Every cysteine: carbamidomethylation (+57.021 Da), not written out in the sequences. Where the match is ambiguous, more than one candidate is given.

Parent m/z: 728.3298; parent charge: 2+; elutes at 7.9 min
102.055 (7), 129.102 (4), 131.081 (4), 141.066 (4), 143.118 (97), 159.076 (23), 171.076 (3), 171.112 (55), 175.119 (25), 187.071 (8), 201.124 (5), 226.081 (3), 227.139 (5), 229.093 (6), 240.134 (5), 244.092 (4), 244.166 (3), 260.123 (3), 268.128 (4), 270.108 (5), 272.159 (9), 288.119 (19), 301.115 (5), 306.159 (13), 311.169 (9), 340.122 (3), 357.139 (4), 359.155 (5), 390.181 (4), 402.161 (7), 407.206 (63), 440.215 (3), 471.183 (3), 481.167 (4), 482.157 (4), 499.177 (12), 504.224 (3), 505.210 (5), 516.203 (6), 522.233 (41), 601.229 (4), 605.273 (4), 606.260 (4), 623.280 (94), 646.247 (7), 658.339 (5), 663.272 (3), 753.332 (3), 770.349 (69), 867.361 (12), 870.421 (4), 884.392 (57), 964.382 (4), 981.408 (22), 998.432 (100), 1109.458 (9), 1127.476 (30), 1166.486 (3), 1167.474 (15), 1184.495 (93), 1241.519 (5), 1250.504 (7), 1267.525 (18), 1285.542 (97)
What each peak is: imm. E (102.055) | internal TG-CO (131.081) | internal TG-H2O (141.066) | a2 (143.118) | internal TG (159.076) | b2 (171.112) | y1 (175.119) | internal GE (187.071) | internal VT (201.124) | internal EN-H2O (226.081) | internal NN (229.093) | internal EN (244.092) | a3 (244.166) | internal TGE-H2O (270.108) | b3 (272.159) | internal TGE (288.119) | internal GEN (301.115) | y2 (306.159) | b4-H2O (311.169) | y3-NH3 (390.181) | internal TGEN (402.161) | y3 (407.206) | b5-H2O (440.215) | y4-H2O (504.224) | y4-NH3 (505.210) | y4 (522.233) | y5-H2O (605.273) | y5-NH3 (606.260) | y5 (623.280) | y6 (770.349) | y7-NH3 (867.361) | y7 (884.392) | y8-NH3 (981.408) | y8 (998.432) | y9-H2O (1109.458) | y9 (1127.476) | y10-H2O (1166.486) | y10-NH3 (1167.474) | y10 (1184.495) | y11-H2O (1267.525) | y11 (1285.542)
What it could be:
* AVTGENNFTDTMR: almost certain
Modifications: none; Intensity explained: 91%; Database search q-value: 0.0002; Order not fixed by the main ion series: A1-V2

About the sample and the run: The digestion used trypsin. Spectra were acquired on Orbitrap Fusion Lumos.